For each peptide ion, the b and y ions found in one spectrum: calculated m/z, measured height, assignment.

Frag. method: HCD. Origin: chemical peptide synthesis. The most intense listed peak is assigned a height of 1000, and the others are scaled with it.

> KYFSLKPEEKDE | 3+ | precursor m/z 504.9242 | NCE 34
148.0604 (484) y1
263.0874 (194) y2
292.1656 (97) b2
373.6638 (1000) y6^2+
391.1823 (226) y3
437.7113 (97) y7^2+
439.2340 (65) b3
494.2533 (32) y8^2+
520.2249 (226) y4
526.2660 (65) b4
537.7693 (226) y9^2+
611.3035 (290) y10^2+
639.3501 (194) b5
649.2675 (129) y5
692.8352 (290) y11^2+
746.3203 (839) y6
767.4450 (65) b6
874.4153 (97) y7
1074.5314 (97) y9

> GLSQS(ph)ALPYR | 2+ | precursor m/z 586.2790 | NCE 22
171.1128 (80) b2
175.1190 (70) y1
258.1448 (60) b3
338.1823 (30) y2
386.2034 (20) b4
435.2350 (1000) y3
457.7102 (90) y7^2+
501.2262 (370) y8^2+
548.3191 (160) y4
557.7682 (90) y9^2+
619.3562 (60) y5
624.2389 (20) b6
737.3229 (120) b7
786.3546 (150) y6
834.3757 (10) b8
914.4131 (20) y7
1001.4452 (110) y8

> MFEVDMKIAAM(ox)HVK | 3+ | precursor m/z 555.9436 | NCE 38
147.1128 (792) y1
246.1812 (396) y2
279.1162 (490) b2
383.2401 (453) y3
408.1588 (264) b3
457.2680 (94) y8^2+
522.7883 (151) y9^2+
530.2755 (94) y4
580.3018 (170) y10^2+
601.3126 (340) y5
629.8359 (170) y11^2+
672.3497 (1000) y6
694.3572 (189) y12^2+
767.8915 (94) y13^2+
785.4338 (849) y7
913.5288 (264) y8
1159.5962 (76) y10

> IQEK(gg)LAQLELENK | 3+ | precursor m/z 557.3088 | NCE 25
147.1128 (50) y1
242.1499 (440) b2
261.1557 (220) y2
363.7109 (70) b5^2+
371.1925 (130) b3
373.2082 (110) y6^2+
390.1983 (140) y3
399.2294 (210) b6^2+
437.2375 (100) y7^2+
463.2587 (230) b7^2+
472.7560 (60) y8^2+
503.2824 (450) y4
519.8007 (120) b8^2+
529.2980 (20) y9^2+
584.3220 (60) b9^2+
613.3304 (130) b4
632.3250 (830) y5
640.8641 (30) b10^2+
650.3670 (150) y10^2+
714.8883 (570) y11^2+
726.4145 (190) b5
745.4091 (1000) y6
762.4069 (40) b12^2+
778.9175 (210) y12^2+
797.4516 (270) b6
873.4677 (400) y7
925.5101 (180) b7
944.5048 (270) y8
1057.5887 (120) y9
1167.6368 (20) b9

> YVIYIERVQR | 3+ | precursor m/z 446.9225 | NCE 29
175.1190 (40) y1
263.1390 (70) b2
279.6772 (30) y4^2+
400.7405 (40) y6^2+
482.2722 (230) y7^2+
538.8142 (1000) y8^2+
588.3484 (230) y9^2+

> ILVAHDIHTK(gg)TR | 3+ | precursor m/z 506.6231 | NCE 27
227.1754 (210) b2
276.1666 (10) y2
326.2438 (30) b3
378.7092 (20) y5^2+
435.2512 (80) y6^2+
450.2585 (10) b8^2+
492.7647 (30) y7^2+
518.3045 (30) y3
561.2941 (240) y8^2+
596.8127 (390) y9^2+
619.3522 (90) y4
646.3469 (1000) y10^2+
649.3668 (60) b6
702.8890 (270) y11^2+
756.4111 (70) y5
762.4509 (10) b7
869.4952 (30) y6
984.5221 (50) y7

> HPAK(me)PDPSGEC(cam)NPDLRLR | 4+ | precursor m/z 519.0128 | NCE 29
175.1190 (20) y1
235.1190 (70) b2
279.1977 (380) y4^2+
330.6768 (600) b6^2+
471.9016 (80) y12^3+
522.2744 (50) y8^2+
557.3882 (40) y4
589.9651 (40) y15^3+
613.6441 (50) y16^3+
615.3064 (50) y10^2+
645.9950 (890) y17^3+
658.8224 (50) y11^2+
660.3464 (50) b6
707.3488 (1000) y12^2+
758.8279 (50) b14^2+
813.3887 (140) y14^2+

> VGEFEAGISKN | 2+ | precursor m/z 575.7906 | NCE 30
133.0608 (320) y1
157.0972 (760) b2
261.1557 (380) y2
286.1397 (920) b3
348.1878 (970) y3
433.2082 (230) b4
461.2718 (150) y4
518.2933 (750) y5
562.2507 (130) b5
589.3304 (980) y6
633.2878 (70) b6
718.3730 (730) y7
803.3934 (120) b8
865.4414 (870) y8
890.4254 (80) b9
994.4840 (280) y9
1051.5055 (1000) y10

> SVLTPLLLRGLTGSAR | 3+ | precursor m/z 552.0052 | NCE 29
187.1077 (170) b2
300.1918 (60) b3
401.2395 (40) b4
465.7776 (10) y9^2+
522.3196 (30) y10^2+
578.8617 (20) y11^2+
627.3881 (720) y12^2+
677.9119 (420) y13^2+
734.4539 (1000) y14^2+

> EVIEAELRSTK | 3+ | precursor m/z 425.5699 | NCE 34
147.1128 (238) y1
229.1183 (137) b2
248.1605 (50) y2
302.6925 (188) y5^2+
335.1925 (100) y3
367.2138 (150) y6^2+
402.7323 (812) y7^2+
467.2536 (800) y8^2+
491.2936 (188) y4
523.7957 (288) y9^2+
604.3777 (538) y5
733.4203 (538) y6
804.4574 (1000) y7
933.5000 (612) y8

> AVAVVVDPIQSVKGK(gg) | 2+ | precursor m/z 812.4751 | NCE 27
171.1128 (170) b2
242.1499 (570) b3
261.1557 (40) y1
318.1772 (90) y2
341.2183 (900) b4
440.2867 (640) b5
446.2722 (260) y3
485.7876 (90) y8^2+
539.3552 (170) b6
543.3011 (40) y9^2+
545.3406 (60) y4
592.8353 (30) y10^2+
632.3726 (170) y5
642.3695 (90) y11^2+
654.3821 (120) b7
691.9037 (80) y12^2+
727.4223 (90) y13^2+
751.4349 (20) b8
760.4312 (110) y6
864.5189 (20) b9
873.5153 (40) y7
970.5680 (1000) y8
1079.6095 (10) b11
1085.5950 (720) y9
1184.6633 (680) y10
1283.7318 (500) y11
1363.7944 (20) b14
1382.8002 (50) y12
1453.8373 (40) y13

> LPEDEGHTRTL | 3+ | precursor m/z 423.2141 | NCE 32
132.1019 (60) y1
211.1441 (40) b2
233.1496 (40) y2
314.1823 (130) y5^2+
342.6930 (160) y6^2+
389.2507 (110) y3
407.2143 (130) y7^2+
455.2137 (30) b4
464.7278 (330) y8^2+
490.2984 (550) y4
529.2491 (550) y9^2+
568.7702 (180) b10^2+
577.7755 (1000) y10^2+
627.3573 (190) y5
684.3787 (420) y6
813.4213 (280) y7
928.4483 (520) y8
1057.4908 (320) y9